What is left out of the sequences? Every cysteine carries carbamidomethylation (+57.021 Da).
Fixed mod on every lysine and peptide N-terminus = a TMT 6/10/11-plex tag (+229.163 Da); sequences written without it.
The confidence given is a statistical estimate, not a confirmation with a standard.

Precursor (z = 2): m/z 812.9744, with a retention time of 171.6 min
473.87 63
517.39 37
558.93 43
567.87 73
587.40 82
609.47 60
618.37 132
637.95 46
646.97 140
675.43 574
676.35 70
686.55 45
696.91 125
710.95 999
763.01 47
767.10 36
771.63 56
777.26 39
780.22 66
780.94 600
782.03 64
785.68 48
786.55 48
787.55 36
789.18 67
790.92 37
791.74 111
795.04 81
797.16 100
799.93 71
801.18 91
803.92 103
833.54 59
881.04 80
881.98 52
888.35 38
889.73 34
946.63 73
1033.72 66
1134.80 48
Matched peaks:
587.40 → b1
618.37 → b7 2+
646.97 → b8 2+
675.43 → b9 2+
686.55 → b2
710.95 → b10 2+
803.92 → parent-H2O 2+
833.54 → b3
946.63 → b4
1033.72 → b5
1134.80 → b6
Peptide candidates: {"KVFLSTTGGAW": "99%"}
Mods: only the fixed ones
Molecular formula: C71[13C]8H123N15[15N]2O19
Precursor error: -2.9 ppm
Explained intensity: 50%
Cleavages seen: 10 of 10
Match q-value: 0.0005
Protein match: Flavin-containing monooxygenase 1 (Fmo1, P36365)
Residues: 209-219
Peptide ends: one end was not made by the enzyme

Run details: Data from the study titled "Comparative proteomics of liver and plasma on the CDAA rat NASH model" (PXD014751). Species sampled: Rattus norvegicus. Recorded for this sample: strain: Han Wistar (RjHan:WI); time: 12 weeks on diet; diet: CDAA and CSAA animals mixed in one TMT plex. Proteolysis was carried out with trypsin. For these measurements the instrument was Orbitrap Fusion Lumos and fragmentation was done by CID. Low-resolution MS/MS; allow 0.5 m/z on fragment masses.